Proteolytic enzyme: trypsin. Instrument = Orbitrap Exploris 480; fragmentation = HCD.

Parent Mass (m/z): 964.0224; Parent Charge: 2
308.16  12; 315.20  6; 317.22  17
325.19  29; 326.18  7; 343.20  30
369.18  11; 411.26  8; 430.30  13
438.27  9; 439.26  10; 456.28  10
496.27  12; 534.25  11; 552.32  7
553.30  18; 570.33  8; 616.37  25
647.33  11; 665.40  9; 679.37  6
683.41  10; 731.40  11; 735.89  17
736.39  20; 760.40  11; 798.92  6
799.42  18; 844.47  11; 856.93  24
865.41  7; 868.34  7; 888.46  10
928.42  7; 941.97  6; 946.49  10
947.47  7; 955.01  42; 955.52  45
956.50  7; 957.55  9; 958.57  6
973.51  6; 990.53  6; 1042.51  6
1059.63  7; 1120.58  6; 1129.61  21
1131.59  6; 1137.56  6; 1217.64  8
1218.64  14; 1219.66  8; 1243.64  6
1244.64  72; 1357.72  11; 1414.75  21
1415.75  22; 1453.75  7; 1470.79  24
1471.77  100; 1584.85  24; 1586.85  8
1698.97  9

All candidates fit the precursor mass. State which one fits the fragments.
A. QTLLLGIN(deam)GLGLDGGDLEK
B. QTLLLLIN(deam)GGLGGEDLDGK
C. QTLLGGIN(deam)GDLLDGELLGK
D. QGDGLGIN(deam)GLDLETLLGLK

C
Matched b and y ion counts: 5 for A, 5 for B, 18 for C and 2 for D.

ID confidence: confident
Annotation: a3 315.20, y3 317.22, b3-H2O 325.19, b3-NH3 326.18, b3 343.20, y4 430.30, b4-H2O 438.27, b4-NH3 439.26, b4 456.28, b5-NH3 496.27, b6-H2O 552.32, b6-NH3 553.30, b6 570.33, y6 616.37, b7-H2O 665.40, y13++ 679.37, b7 683.41, y7 731.40, y15++ 736.39, y8 844.47, parent-H2O++ 955.01, parent-NH3++ 955.52, y9 957.55, y11 1129.61, y12 1244.64, y13 1357.72, y14 1414.75, y14 isotope 1415.75, y15-H2O 1453.75, y15 1471.77, y16 1584.85